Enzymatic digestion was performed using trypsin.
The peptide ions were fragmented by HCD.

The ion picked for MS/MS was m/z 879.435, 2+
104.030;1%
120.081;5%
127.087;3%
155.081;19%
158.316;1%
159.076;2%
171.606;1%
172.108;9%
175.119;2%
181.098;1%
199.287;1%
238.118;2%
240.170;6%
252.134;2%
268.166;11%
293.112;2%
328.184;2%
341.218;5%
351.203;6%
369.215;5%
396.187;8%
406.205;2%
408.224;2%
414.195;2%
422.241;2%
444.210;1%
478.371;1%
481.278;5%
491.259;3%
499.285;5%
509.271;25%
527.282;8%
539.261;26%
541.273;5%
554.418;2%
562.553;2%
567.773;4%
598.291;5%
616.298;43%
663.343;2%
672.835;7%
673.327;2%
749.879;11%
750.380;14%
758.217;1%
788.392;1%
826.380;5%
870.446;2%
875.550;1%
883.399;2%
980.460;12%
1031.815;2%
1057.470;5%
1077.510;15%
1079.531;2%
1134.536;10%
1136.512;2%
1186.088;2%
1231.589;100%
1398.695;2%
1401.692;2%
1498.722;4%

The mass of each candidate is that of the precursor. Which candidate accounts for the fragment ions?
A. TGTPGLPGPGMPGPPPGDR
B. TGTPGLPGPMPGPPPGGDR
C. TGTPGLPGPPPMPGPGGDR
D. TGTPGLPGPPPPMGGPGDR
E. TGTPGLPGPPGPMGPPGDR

Pick E, TGTPGLPGPPGPMGPPGDR. Matched b and y ions by option: 16 for A, 16 for B, 16 for C, 16 for D and 19 for E.

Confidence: 0.99
Annotation: y13 at 1231.589; y13++ at 616.298; y11++ at 539.261; b6-H2O at 509.271; int PG at 155.081; y11 at 1077.510; y16++ 13C at 750.380; y10 at 980.460; int PGL at 268.166; y16++ at 749.879; y12 at 1134.536; b6 at 527.282; b5-H2O at 396.187; y14++ at 672.835; y8 at 826.380; y6 at 598.291; y5 at 541.273; a6 at 499.285; int TPGL at 369.215; y16 at 1498.722; y12++ at 567.773; int PG-CO at 127.087; int PGP at 252.134; b8-H2O at 663.343; y9 at 883.399; y1 at 175.119; b2 at 159.076; b5 at 414.195; y15 at 1401.692; int PGLPG at 422.241; int PGPPG at 406.205